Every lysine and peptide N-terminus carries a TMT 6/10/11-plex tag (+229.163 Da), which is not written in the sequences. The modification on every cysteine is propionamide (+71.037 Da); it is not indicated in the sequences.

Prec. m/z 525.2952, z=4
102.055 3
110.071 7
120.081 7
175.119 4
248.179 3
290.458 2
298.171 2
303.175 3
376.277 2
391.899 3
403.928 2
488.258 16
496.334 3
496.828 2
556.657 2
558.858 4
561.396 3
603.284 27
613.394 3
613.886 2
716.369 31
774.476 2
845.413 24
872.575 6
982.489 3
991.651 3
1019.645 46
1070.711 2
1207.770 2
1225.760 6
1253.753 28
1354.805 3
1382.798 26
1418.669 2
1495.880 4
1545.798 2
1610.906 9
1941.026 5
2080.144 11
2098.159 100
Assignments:
y1	175.119
y3	303.175
y5	488.258
y6	603.284
y7	716.369
y8	845.413
b3	872.575
b4	1019.645
b5^2	558.858
b6	1253.753
b7	1382.798
b8	1495.880
b9	1610.906
a4	991.651
a6	1225.760
a7	1354.805
precursor	2098.159
immonium E	102.055
immonium H	110.071
immonium F	120.081
Match: KVWFPHELDGQGAR
How sure: secure
Alternatives: none
PTMs: only the fixed ones
Elemental formula: C91[13C]8H150N24[15N]2O24
Calculated monoisotopic mass: 2097.1525 Da
Intensity explained: 86%
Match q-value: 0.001
Organism: Mus musculus
Measured neutral mass: 2097.152 Da

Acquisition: Taxonomy: Mus musculus. Sample details: material: brain myelin; mixed conditions: wild type and FA2H knockout at 6, 13 and 17 months. The enzyme used for digestion was trypsin. Data were collected on LTQ Orbitrap Velos. Fragment peaks have been charge-reduced to 1+ wherever their charge could be determined.